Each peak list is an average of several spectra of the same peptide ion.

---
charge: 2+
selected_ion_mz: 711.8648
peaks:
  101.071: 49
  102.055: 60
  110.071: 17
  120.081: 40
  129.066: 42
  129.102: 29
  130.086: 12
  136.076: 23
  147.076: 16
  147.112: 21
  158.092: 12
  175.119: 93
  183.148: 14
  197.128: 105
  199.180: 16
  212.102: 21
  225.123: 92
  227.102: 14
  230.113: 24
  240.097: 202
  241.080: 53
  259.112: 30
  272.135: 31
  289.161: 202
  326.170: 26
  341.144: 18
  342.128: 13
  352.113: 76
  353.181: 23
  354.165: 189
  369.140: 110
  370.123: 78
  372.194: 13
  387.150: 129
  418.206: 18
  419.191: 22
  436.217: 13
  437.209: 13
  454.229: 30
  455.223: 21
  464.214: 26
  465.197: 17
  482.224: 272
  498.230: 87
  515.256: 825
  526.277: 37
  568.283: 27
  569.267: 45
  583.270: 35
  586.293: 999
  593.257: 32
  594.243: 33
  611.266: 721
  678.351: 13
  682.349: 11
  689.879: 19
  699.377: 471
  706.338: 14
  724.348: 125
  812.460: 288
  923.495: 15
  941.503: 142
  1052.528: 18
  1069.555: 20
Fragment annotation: 175.119: y1, 289.161: y2, 418.206: y3, 515.256: y4, 586.293: y5, 699.377: y6, 812.460: y7, 941.503: y8, 1069.555: y9, 225.123: b2, 354.165: b3, 482.224: b4, 611.266: b5, 724.348: b6, 158.092: y1-NH3, 272.135: y2-NH3, 498.230: y4-NH3, 568.283: y5-H2O, 569.267: y5-NH3, 682.349: y6-NH3, 923.495: y8-H2O, 1052.528: y9-NH3, 526.277: y9-H2O++, 464.214: b4-H2O, 465.197: b4-NH3, 593.257: b5-H2O, 594.243: b5-NH3, 706.338: b6-H2O, 197.128: a2, 326.170: a3, 454.229: a4, 583.270: a5, 227.102: int PE, 341.144: int PEN, 369.140: int EQE-H2O, 387.150: int EQE, 101.071: imm. Q, 102.055: imm. E
Candidate peptides:
1. Q(-17.03)IEQELIAPENR | 99%
Modified residues: cyclisation to pyroglutamate on Q1; Chemical formula: C61H99N17O22; Monoisotopic mass: 1421.7151 Da; Cleavages seen: 10 of 11; Protein's organism: Escherichia coli

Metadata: The sample was taken from Escherichia coli. Fragment ions were generated by HCD.